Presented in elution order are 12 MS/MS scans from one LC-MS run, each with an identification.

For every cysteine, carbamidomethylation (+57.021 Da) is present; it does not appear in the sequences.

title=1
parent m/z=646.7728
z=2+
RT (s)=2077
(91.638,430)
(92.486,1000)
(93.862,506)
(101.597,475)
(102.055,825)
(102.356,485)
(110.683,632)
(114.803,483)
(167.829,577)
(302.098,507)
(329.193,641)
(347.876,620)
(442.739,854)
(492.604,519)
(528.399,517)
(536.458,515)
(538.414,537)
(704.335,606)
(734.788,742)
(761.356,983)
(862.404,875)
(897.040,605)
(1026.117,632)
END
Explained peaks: y(3) 329.193, y(6) 704.335, y(7) 761.356, y(8) 862.404, b(3) 302.098, immonium E 102.055
Likeliest peptide: DGEETGPYDGPR
P(correct): 90%

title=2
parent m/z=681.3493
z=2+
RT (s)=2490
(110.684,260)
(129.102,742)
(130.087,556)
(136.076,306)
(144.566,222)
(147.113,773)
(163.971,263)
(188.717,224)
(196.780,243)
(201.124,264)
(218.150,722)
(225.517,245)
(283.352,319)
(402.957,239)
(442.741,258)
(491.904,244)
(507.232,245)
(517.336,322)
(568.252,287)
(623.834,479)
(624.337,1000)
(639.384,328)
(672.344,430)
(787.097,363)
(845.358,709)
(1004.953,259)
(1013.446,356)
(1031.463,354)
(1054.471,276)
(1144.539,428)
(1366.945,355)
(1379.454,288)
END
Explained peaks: y(1) 147.113, y(2) 218.150, y(5) 517.336, y(11)++ 623.834, b(7) 845.358, b(9) 1031.463, b(10) 1144.539, y(1)-H2O 129.102, y(1)-NH3 130.087, y(2)-NH3 201.124, b(9)-H2O 1013.446, b(9)-H2O++ 507.232, prec-H2O++ 672.344
Likeliest peptide: DERETVDVSLAK
P(correct): 90%

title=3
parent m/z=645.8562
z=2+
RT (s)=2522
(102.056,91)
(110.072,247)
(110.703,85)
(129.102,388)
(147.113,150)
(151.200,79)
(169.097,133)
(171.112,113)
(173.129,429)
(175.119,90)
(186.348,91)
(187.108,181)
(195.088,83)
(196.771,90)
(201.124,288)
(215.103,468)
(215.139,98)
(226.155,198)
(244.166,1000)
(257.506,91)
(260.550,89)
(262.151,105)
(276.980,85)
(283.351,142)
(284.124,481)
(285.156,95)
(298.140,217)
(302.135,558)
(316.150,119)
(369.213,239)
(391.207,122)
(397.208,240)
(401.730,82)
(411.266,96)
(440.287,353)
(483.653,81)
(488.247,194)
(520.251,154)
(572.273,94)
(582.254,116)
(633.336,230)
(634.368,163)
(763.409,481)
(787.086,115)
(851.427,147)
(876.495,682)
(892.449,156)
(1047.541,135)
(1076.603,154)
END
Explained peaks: y(1) 147.113, y(2) 244.166, y(4) 440.287, y(6) 634.368, y(7) 763.409, y(8) 876.495, y(10) 1076.603, b(2) 215.103, b(3) 302.135, b(8) 851.427, b(10) 1047.541, y(1)-H2O 129.102, y(2)-H2O 226.155, b(3)-H2O 284.124, b(4)-H2O 397.208, a(2) 187.108, internal SI-CO 173.129, internal GH 195.088, internal SI 201.124, internal DSI-H2O 298.140, internal DSI 316.150, internal GHPV 391.207, immonium E 102.056, immonium H 110.072
Likeliest peptide: VDSILEGHPVPK
P(correct): 99%

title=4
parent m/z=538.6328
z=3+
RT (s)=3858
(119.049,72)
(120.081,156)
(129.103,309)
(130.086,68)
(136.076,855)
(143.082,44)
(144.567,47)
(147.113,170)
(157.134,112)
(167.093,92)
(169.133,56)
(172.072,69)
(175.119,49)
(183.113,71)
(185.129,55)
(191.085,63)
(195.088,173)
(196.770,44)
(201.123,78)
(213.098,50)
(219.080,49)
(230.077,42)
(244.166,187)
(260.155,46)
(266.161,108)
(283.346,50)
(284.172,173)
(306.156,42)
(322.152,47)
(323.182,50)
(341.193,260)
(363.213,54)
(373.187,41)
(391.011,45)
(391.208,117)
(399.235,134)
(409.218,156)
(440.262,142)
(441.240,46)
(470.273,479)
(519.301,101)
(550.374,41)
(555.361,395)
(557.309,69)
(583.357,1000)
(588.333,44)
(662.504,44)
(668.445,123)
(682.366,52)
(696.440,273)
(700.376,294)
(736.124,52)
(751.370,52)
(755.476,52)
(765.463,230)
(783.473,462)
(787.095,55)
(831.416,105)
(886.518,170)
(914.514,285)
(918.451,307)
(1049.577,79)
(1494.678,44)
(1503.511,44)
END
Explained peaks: y(1) 147.113, y(2) 284.172, y(3) 341.193, y(4) 440.262, y(6) 700.376, y(7) 831.416, y(8) 918.451, b(3) 399.235, b(4) 470.273, b(5) 583.357, b(6) 696.440, b(7) 783.473, b(8) 914.514, y(1)-H2O 129.103, y(1)-NH3 130.086, y(2)-H2O 266.161, y(3)-H2O 323.182, b(7)-H2O 765.463, a(5) 555.361, a(6) 668.445, a(7) 755.476, a(8) 886.518, internal AI-CO 157.134, internal GH-CO 167.093, internal IS-H2O 183.113, internal AI 185.129, internal SM-CO 191.085, internal GH 195.088, internal IS 201.123, internal SM 219.080, internal PVGH 391.208, immonium Y 136.076
Likeliest peptide: RIEAIISMYPVGHK
P(correct): 99%

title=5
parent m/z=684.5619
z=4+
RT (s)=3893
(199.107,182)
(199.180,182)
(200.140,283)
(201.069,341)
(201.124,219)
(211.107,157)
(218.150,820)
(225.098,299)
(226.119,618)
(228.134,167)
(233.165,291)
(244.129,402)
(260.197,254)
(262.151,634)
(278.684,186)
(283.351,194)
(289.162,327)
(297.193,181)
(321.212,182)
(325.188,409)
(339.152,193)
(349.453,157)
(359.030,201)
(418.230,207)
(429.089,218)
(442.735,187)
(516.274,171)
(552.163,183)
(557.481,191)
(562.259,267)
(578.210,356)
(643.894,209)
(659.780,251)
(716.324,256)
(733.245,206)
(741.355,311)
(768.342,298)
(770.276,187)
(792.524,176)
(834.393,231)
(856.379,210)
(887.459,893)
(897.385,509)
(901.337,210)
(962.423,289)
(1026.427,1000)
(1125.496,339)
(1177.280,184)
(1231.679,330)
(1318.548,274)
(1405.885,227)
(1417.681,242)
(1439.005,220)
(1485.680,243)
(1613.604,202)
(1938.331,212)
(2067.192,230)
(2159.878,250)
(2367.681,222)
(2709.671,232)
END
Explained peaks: y(2) 218.150, y(4) 418.230, y(7) 741.355, y(8) 856.379, y(12) 1318.548, y(12)++ 659.780, y(13)++ 716.324, b(11) 1417.681, y(2)-H2O 200.140, y(2)-NH3 201.124
Likeliest peptide: MDKEETRDWILPSDYDHADAEAK
P(correct): 90%

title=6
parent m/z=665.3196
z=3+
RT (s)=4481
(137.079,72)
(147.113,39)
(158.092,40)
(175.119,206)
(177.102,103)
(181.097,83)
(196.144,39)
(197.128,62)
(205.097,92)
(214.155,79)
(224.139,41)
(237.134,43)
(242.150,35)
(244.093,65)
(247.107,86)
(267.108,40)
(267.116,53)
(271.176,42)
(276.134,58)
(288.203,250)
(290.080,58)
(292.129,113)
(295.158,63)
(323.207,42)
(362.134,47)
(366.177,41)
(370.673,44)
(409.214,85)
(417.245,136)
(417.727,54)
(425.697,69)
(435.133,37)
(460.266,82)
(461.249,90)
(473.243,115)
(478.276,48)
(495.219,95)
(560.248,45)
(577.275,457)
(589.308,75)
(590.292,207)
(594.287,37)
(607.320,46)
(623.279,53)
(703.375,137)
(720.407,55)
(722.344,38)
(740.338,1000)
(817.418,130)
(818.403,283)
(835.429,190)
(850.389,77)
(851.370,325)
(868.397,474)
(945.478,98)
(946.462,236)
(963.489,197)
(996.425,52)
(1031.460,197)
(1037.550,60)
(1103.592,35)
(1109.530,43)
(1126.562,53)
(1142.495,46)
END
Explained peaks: y(1) 175.119, y(2) 288.203, y(3) 417.245, y(4) 577.275, y(5) 740.338, y(5)++ 370.673, y(6) 868.397, y(7) 1031.460, b(2) 242.150, b(4) 478.276, b(5) 607.320, b(6) 720.407, b(7) 835.429, b(8) 963.489, b(9) 1126.562, y(1)-NH3 158.092, y(2)-NH3 271.176, y(4)-NH3 560.248, y(6)-H2O 850.389, y(6)-NH3 851.370, y(6)-H2O++ 425.697, y(8)-NH3 1142.495, b(2)-H2O 224.139, b(3)-H2O 323.207, b(4)-H2O 460.266, b(4)-NH3 461.249, b(5)-H2O 589.308, b(5)-NH3 590.292, b(5)-H2O++ 295.158, b(6)-NH3 703.375, b(7)-H2O 817.418, b(7)-NH3 818.403, b(7)-H2O++ 409.214, b(8)-H2O 945.478, b(8)-NH3 946.462, b(8)-H2O++ 473.243, b(9)-NH3 1109.530, a(2) 214.155, internal VH 237.134, internal DQ 244.093, internal HE 267.108, internal CE 290.080, internal QY 292.129, internal VHE 366.177, internal HELD 495.219
Likeliest peptide: QLVHELDQYQYCELR
P(correct): 99%

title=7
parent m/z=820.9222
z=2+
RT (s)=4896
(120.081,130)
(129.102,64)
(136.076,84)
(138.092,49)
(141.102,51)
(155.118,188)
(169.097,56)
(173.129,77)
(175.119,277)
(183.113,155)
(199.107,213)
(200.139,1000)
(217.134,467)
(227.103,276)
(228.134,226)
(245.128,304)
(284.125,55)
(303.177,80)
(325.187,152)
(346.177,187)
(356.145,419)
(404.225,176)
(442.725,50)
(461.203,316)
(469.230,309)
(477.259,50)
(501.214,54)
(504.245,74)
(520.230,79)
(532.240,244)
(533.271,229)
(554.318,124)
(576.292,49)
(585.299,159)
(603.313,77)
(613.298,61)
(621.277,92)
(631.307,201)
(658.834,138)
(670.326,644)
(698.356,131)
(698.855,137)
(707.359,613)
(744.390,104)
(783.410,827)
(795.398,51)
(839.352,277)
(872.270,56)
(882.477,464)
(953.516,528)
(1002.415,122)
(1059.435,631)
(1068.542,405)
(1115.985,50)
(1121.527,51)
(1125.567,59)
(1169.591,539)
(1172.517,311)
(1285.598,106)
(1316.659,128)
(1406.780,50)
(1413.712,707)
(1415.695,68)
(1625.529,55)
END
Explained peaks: y(1) 175.119, y(2) 303.177, y(3) 404.225, y(4) 533.271, y(5) 670.326, y(6) 783.410, y(7) 882.477, y(8) 953.516, y(8)++ 477.259, y(9) 1068.542, y(10) 1169.591, y(10)++ 585.299, y(11) 1316.659, y(11)++ 658.834, y(12) 1413.712, y(12)++ 707.359, b(2) 228.134, b(3) 325.187, y(10)-H2O++ 576.292, y(12)-H2O++ 698.356, a(2) 200.139, internal PF-CO 217.134, internal PF 245.128, internal PFT 346.177, internal PFTD 461.203, internal PFTDA 532.240, internal PFTDAV 631.307, immonium F 120.081, y(12)-H2O++ isotope 698.855
Likeliest peptide: NLPFTDAVIHETQR
P(correct): 99%

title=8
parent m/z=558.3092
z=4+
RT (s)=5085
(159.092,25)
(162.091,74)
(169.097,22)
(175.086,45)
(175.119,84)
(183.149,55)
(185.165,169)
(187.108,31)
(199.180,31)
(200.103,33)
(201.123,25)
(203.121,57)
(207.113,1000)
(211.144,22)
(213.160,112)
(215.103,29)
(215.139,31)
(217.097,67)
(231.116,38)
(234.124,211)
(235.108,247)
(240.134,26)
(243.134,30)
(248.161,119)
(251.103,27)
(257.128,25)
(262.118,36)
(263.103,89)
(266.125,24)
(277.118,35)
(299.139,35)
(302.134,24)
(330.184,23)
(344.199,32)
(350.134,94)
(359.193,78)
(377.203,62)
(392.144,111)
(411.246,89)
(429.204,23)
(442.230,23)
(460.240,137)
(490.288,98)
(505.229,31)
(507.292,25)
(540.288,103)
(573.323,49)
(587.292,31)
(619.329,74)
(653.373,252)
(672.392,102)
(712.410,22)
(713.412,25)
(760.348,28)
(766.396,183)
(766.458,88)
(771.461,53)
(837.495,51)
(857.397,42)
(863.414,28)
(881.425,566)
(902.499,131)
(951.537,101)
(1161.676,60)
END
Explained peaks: y(1) 175.119, y(3) 411.246, y(4) 540.288, y(5) 653.373, y(6) 766.458, y(7) 837.495, y(8) 951.537, y(10) 1161.676, b(2) 262.118, a(2) 234.124
Likeliest peptide: NFVDSLHQKPINAIIEHVR
P(correct): 99%

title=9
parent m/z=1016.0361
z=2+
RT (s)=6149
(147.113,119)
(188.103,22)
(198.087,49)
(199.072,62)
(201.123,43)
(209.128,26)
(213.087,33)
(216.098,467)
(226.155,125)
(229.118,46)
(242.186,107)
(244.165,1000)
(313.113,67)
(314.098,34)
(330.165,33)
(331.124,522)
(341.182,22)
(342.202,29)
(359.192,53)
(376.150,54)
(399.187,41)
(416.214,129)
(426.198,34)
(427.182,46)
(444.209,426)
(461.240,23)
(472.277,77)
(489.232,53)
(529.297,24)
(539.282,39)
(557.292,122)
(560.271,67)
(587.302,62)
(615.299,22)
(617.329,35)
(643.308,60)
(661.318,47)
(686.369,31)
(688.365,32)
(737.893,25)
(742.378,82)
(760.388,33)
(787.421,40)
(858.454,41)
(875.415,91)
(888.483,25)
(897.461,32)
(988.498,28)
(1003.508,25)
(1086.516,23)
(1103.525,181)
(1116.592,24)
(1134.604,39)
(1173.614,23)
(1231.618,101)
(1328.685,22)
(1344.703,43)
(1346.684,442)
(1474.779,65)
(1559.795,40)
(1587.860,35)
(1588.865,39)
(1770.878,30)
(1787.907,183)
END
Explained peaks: y(1) 147.113, y(2) 244.165, y(3) 359.192, y(4) 472.277, y(5) 587.302, y(6) 686.369, y(7) 787.421, y(8) 858.454, y(10) 1134.604, y(12) 1346.684, y(13) 1474.779, y(13)++ 737.893, y(14) 1587.860, b(2) 216.098, b(3) 331.124, b(4) 444.209, b(5) 557.292, b(8) 897.461, b(10) 1173.614, b(14) 1559.795, b(16) 1787.907, y(2)-H2O 226.155, y(3)-H2O 341.182, y(10)-H2O 1116.592, y(11)-H2O 1231.618, b(2)-H2O 198.087, b(2)-NH3 199.072, b(3)-H2O 313.113, b(3)-NH3 314.098, b(4)-H2O 426.198, b(4)-NH3 427.182, b(5)-H2O 539.282, b(16)-NH3 1770.878, a(2) 188.103, a(4) 416.214, a(5) 529.297, internal TV 201.123, internal PD 213.087, internal DI 229.118, internal LK 242.186, internal TDI 330.165, internal DIL 342.202, internal PDY 376.150, internal PDYL 489.232, internal PDYLA 560.271, internal PDYLAT 661.318, y(14) isotope 1588.865
Likeliest peptide: NTDILKPDYLATVDIDPK
P(correct): 99%

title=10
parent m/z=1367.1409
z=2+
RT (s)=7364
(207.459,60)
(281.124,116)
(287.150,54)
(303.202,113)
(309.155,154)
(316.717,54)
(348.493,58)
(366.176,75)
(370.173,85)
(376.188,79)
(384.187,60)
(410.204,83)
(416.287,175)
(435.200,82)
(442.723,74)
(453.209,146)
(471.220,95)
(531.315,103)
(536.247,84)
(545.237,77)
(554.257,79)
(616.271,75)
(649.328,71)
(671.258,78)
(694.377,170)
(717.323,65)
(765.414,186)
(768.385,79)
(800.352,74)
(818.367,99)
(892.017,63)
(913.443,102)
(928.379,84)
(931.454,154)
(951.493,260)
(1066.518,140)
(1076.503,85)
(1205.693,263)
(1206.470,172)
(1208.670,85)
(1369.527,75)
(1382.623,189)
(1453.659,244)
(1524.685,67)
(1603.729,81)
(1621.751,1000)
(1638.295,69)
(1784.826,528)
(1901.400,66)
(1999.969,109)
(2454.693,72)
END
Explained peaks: y(3) 303.202, y(4) 416.287, y(5) 531.315, y(6) 694.377, y(7) 765.414, y(8) 951.493, y(9) 1066.518, y(13) 1382.623, y(14) 1453.659, y(15) 1524.685, y(16) 1621.751, y(17) 1784.826, y(16)-H2O 1603.729, b(6)-H2O 545.237, b(7)-H2O 616.271, b(8)-H2O 717.323, b(9)-H2O 818.367, b(10)-H2O 931.454
Likeliest peptide: YTSGPGATTIYPAAGGSDDWAYDLGVK
P(correct): 90%

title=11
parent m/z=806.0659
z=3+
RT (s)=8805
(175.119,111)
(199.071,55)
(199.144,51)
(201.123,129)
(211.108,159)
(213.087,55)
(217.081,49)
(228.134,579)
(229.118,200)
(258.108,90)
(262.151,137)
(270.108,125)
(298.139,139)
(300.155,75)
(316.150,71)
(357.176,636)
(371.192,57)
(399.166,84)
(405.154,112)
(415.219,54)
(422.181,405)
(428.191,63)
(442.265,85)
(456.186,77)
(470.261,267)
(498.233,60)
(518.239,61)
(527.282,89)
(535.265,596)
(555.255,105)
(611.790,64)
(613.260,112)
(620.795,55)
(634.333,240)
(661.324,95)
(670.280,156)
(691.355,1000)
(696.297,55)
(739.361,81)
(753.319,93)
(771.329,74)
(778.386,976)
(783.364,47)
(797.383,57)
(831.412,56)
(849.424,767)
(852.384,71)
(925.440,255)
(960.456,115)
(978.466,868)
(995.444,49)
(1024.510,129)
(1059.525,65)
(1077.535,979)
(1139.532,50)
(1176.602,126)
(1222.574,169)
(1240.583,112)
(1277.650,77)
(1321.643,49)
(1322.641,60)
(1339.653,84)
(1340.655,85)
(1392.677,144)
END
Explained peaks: y(1) 175.119, y(2) 262.151, y(3) 422.181, y(4) 535.265, y(5) 634.333, y(6) 691.355, y(7) 778.386, y(8) 849.424, y(9) 978.466, y(10) 1077.535, y(11) 1176.602, y(12) 1277.650, y(13) 1392.677, b(2) 228.134, b(3) 357.176, b(4) 470.261, b(5) 527.282, b(7) 739.361, b(8) 925.440, b(9) 1024.510, b(10) 1139.532, b(11) 1240.583, b(12) 1339.653, y(3)-NH3 405.154, y(4)-NH3 518.239, y(8)-H2O 831.412, y(9)-H2O 960.456, y(10)-H2O 1059.525, b(2)-NH3 211.108, b(11)-H2O 1222.574, b(12)-H2O 1321.643, a(4) 442.265, internal DT-H2O 199.071, internal VV 199.144, internal TV 201.123, internal PD 213.087, internal DT 217.081, internal VE 229.118, internal QE 258.108, internal GPD 270.108, internal VDT-H2O 298.139, internal EIG 300.155, internal VDT 316.150, internal QEI 371.192, internal PDW 399.166, internal VDTV 415.219, internal GPDW 456.186, internal PDWV 498.233, internal PDWVD 613.260, b(12)-H2O isotope 1322.641, b(12) isotope 1340.655
Likeliest peptide: VQEIGPDWVDTVVEASGVLCSR
P(correct): 99%

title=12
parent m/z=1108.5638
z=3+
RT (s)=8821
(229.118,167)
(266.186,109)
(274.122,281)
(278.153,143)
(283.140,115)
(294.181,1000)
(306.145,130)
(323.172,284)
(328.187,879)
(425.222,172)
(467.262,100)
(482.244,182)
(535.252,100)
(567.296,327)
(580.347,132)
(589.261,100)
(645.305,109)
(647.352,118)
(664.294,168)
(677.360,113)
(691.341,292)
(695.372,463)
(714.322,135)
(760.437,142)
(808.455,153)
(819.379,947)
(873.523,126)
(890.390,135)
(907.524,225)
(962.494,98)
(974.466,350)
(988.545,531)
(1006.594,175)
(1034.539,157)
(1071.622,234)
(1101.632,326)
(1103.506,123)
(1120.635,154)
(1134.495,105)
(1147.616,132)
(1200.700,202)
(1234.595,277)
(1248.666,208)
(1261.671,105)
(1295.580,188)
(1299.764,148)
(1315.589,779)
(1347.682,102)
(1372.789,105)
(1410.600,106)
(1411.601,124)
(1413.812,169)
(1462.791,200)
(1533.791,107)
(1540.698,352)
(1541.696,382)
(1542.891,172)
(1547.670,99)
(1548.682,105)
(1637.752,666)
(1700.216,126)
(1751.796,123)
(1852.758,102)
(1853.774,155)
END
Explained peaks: y(2) 278.153, y(3) 425.222, y(8) 974.466, y(9) 1103.506, y(11) 1315.589, y(13) 1540.698, y(14) 1637.752, y(14)++ 819.379, y(15) 1751.796, b(2) 274.122, b(5) 567.296, b(12) 1261.671, internal PGQ 283.140, internal PPV 294.181, internal PPQ 323.172, internal DLV 328.187, internal PGQAL 467.262, internal PPQPD 535.252, internal PGQALL 580.347, internal PPQPDE 664.294, y(13) isotope 1541.696
Likeliest peptide: LCPPVPGQALLDLVVNPPQPDEPSYTTFMK
P(correct): 90%

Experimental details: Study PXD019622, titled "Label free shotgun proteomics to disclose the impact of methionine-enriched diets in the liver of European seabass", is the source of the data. The sample under study is from Dicentrarchus labrax. European seabass juveniles were fed plant-based diets with four dietary methionine levels (0.77%, 1%, 1.36% and 1.66% w/w; 1% is the reference diet) for 85 days in triplicate tanks. Liver proteomes of three fish per tank (nine per diet) were compared by label-free shotgun proteomics to assess the hepatic response to methionine supplementation. Sample conditions: material: liver; time: 85 days of feeding. Proteins were subjected to digestion with trypsin. Instrument | Q Exactive.